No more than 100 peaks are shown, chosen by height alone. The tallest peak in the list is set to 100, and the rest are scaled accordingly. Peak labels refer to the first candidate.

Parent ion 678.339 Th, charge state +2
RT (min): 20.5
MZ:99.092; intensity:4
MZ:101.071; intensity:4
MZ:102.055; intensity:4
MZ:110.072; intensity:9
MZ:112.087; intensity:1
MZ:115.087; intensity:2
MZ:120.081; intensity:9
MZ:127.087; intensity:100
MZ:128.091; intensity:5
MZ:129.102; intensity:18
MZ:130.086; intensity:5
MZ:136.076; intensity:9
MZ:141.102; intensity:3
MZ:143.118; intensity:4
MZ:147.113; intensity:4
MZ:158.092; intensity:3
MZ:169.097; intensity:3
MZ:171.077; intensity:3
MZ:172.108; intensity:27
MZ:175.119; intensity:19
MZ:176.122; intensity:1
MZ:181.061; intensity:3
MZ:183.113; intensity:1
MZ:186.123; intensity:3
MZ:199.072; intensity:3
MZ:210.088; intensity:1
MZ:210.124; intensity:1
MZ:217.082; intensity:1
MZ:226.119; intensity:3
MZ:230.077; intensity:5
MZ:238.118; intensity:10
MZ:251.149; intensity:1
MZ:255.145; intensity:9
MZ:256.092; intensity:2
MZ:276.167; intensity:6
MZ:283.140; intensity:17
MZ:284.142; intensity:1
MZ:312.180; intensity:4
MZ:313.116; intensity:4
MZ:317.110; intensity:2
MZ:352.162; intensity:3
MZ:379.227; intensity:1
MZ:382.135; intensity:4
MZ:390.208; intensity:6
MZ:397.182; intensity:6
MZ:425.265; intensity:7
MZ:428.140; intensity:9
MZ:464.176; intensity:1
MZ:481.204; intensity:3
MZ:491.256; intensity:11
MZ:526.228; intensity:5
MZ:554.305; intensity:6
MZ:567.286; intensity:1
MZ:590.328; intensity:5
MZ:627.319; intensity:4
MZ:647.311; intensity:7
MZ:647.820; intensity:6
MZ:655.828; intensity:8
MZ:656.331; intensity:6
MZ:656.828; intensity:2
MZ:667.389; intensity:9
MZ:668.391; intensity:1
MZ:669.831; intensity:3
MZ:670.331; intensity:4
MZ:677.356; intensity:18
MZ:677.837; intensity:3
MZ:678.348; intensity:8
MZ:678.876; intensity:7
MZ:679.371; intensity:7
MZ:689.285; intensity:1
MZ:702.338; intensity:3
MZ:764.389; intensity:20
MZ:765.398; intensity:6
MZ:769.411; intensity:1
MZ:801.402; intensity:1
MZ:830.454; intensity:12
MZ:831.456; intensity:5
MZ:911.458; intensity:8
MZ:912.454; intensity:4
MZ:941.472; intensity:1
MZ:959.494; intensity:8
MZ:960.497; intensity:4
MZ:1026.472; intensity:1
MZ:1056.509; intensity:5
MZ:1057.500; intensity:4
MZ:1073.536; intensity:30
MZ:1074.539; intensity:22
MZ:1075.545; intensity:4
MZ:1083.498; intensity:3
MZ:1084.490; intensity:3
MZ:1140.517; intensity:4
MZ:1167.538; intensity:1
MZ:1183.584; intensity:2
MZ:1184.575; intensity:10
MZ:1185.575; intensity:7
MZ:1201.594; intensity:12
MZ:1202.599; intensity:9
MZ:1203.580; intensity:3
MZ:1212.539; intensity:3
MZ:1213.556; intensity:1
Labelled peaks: y1 = 175.119 | y2 = 312.180 | y3 = 425.265 | y4 = 554.305 | y5 = 667.389 | y6 = 830.454 | y7 = 959.494 | y8 = 1073.536 | y9 = 1201.594 | b2 = 283.140 | b3 = 397.182 | b4 = 526.228 | b5 = 689.285 | y1-NH3 = 158.092 | y8-NH3 = 1056.509 | y9-H2O = 1183.584 | y9-NH3 = 1184.575 | a1 = 127.087 | a2 = 255.145 | precursor-NH3 2+ = 669.831 | internal LH = 251.149 | immonium Q = 101.071 | immonium E = 102.055 | immonium H = 110.072 | immonium R-NH3 = 112.087 | immonium Y = 136.076 | a1 isotope = 128.091 | y1 isotope = 176.122 | b2 isotope = 284.142 | y5 isotope = 668.391 | precursor-NH3 2+ isotope = 670.331 | y6 isotope = 831.456 | y7 isotope = 960.497 | y8 isotope = 1074.539 | y8 2nd isotope = 1075.545 | y9-NH3 isotope = 1185.575 | y9 isotope = 1202.599
Best candidate: [+57.0215]-PQNEYIELHR
Confidence: moderate

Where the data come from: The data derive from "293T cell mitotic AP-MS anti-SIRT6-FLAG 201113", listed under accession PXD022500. The biological material was derived from Homo sapiens. Sample details: strain: HEK293T; material: cells; treatment: paclitaxel (mitotic arrest); time: mitosis; medium: DMEM with 10% fetal bovine serum; extract: anti-FLAG immunoprecipitation, in-gel digest. Digestion of the proteins employed trypsin. Note that the data were acquired on Q Exactive HF with HCD fragmentation.